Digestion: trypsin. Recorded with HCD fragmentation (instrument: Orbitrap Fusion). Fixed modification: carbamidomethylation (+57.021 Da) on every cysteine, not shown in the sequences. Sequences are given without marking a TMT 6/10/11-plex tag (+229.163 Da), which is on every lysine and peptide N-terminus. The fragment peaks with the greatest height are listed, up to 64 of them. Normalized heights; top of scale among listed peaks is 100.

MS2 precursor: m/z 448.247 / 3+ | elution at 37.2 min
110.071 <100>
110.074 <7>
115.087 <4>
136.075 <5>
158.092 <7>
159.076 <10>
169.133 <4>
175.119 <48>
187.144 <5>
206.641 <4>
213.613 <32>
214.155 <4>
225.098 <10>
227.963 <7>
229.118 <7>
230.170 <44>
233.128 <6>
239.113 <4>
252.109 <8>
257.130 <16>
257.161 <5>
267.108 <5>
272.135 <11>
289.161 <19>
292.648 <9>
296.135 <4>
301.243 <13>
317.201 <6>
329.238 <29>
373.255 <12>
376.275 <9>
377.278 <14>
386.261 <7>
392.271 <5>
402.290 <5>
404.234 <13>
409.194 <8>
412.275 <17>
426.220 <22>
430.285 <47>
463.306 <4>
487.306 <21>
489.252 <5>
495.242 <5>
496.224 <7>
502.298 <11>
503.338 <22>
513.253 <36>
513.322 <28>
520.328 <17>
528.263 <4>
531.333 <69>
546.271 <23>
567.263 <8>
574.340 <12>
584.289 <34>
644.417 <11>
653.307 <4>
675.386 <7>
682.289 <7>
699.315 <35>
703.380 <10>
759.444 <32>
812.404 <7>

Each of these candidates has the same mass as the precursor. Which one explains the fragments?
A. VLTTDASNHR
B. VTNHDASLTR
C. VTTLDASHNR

C

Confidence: 99%
Ion assignments:
110.071 imm(H)
158.092 y1-NH3+
159.076 int. AS
175.119 y1+
213.613 y3++
225.098 int. SH
229.118 int. LD
230.170 whole tag
252.109 int. HN
257.130 y4++
272.135 y2-NH3+
289.161 y2+
292.648 y5++
296.135 int. ASH
301.243 a1+
329.238 b1+
402.290 a2+
409.194 y3-NH3+
412.275 b2-H2O+
426.220 y3+
430.285 b2+
495.242 y4-H2O+
496.224 y4-NH3+
503.338 a3+
513.253 y4+
513.322 b3-H2O+
531.333 b3+
567.263 y5-NH3+
584.289 y5+
644.417 b4+
682.289 y6-NH3+
699.315 y6+
759.444 b5+
812.404 y7+